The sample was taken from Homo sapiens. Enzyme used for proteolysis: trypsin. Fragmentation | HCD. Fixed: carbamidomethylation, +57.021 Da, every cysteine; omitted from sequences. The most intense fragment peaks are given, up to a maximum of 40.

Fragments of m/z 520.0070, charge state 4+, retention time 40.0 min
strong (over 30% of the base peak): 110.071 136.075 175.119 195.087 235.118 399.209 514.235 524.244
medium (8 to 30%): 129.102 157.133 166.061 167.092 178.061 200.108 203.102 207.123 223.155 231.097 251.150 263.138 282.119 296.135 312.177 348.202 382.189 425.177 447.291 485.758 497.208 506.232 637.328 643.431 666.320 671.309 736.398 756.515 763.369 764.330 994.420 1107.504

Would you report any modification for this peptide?
Affirmative: deamidation on N15.

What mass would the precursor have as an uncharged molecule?
In daltons, 2075.999, from (m/z − 1.00728) × 4.

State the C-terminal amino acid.
Arginine, i.e. R.

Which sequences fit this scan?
{"GHTEVIVPHLTESYN(+0.98)SHR": "almost certain"}

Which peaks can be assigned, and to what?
{"110.071": "H immonium", "136.075": "Y immonium", "167.092": "a2", "175.119": "y1", "195.087": "b2", "200.108": "y3^2+", "203.102": "int(TE-CO)", "207.123": "int(PH-CO)", "223.155": "int(HL-CO)", "231.097": "int(TE)", "235.118": "int(PH)", "251.150": "int(HL)", "296.135": "b3", "312.177": "y2", "348.202": "int(PHL)", "399.209": "y3", "425.177": "b4", "485.758": "b9^2+", "497.208": "y4-NH3", "506.232": "b5-H2O", "514.235": "y4", "524.244": "b5", "637.328": "b6", "671.309": "y11^2+", "736.398": "b7", "764.330": "y6", "994.420": "y8", "1107.504": "y9"}

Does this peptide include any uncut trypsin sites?
None.

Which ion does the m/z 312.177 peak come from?
The ion y2 accounts for m/z 312.177: the last 2 residues (HR), charge 1+.